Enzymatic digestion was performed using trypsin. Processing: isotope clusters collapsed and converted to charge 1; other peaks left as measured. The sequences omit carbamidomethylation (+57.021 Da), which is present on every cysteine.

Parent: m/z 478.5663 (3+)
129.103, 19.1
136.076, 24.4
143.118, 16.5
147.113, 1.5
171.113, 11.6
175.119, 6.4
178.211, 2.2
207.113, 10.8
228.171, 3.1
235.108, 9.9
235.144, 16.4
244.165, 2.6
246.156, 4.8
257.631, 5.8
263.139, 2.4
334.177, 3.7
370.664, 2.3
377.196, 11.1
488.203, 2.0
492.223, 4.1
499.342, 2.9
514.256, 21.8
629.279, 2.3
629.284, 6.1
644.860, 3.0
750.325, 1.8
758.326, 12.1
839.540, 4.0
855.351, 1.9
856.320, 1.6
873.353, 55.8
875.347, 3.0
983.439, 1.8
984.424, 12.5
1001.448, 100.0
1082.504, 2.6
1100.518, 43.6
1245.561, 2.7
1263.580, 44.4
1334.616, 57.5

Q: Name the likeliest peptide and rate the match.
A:
1. VAYVKDEDHMAR, 0.99

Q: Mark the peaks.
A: 136.076 immonium Y | 143.118 a(2) | 171.113 b(2) | 175.119 y(1) | 207.113 int AY-CO | 228.171 int VK | 235.108 int AY | 235.144 int YV-CO | 246.156 y(2) | 257.631 y(4)^2 | 263.139 int YV | 334.177 b(3) | 370.664 y(6)-H2O^2 | 377.196 y(3) | 488.203 int KDED | 492.223 y(8)-H2O^2 | 514.256 y(4) | 629.284 y(5) | 758.326 y(6) | 856.320 y(7)-NH3 | 873.353 y(7) | 983.439 y(8)-H2O | 984.424 y(8)-NH3 | 1001.448 y(8) | 1082.504 y(9)-H2O | 1100.518 y(9) | 1245.561 y(10)-H2O | 1263.580 y(10) | 1334.616 y(11)